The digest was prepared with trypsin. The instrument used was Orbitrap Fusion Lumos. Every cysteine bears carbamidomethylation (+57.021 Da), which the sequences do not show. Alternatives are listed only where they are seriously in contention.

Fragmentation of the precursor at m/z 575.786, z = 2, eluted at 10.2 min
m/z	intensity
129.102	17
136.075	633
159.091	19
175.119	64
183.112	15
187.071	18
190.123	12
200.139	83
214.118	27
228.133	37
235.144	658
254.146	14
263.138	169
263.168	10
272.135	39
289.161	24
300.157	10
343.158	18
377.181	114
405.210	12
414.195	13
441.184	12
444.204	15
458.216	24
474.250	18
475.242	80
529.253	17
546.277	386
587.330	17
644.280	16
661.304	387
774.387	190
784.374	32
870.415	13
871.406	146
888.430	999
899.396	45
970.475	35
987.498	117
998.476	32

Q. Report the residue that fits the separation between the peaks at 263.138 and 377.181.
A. The match is asparagine (N): gap 114.043, residue mass 114.043.

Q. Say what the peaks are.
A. 888.430 -> y(7); 235.144 -> a(2); 136.075 -> Imm-Y; 661.304 -> y(5); 546.277 -> y(4); 774.387 -> y(6); 263.138 -> b(2); 871.406 -> y(7)-NH3; 987.498 -> y(8); 377.181 -> b(3); 200.139 -> int(NL-CO); 475.242 -> y(3); 175.119 -> y(1); 272.135 -> y(2)-NH3; 228.133 -> int(NL); 970.475 -> y(8)-NH3; 214.118 -> int(VN); 458.216 -> y(3)-NH3; 289.161 -> y(2); 159.091 -> Imm-W; 343.158 -> int(NLD); 187.071 -> int(DA); 529.253 -> y(4)-NH3; 644.280 -> y(5)-NH3; 870.415 -> y(7)-H2O; 414.195 -> int(NLDA); 300.157 -> int(LDA)

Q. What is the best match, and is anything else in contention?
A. YVNLDAWNR [high]

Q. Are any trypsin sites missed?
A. Missed sites: 0.

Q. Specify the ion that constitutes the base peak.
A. m/z 888.430 is due to y(7), that is, the last 7 residues (NLDAWNR), charge 1+.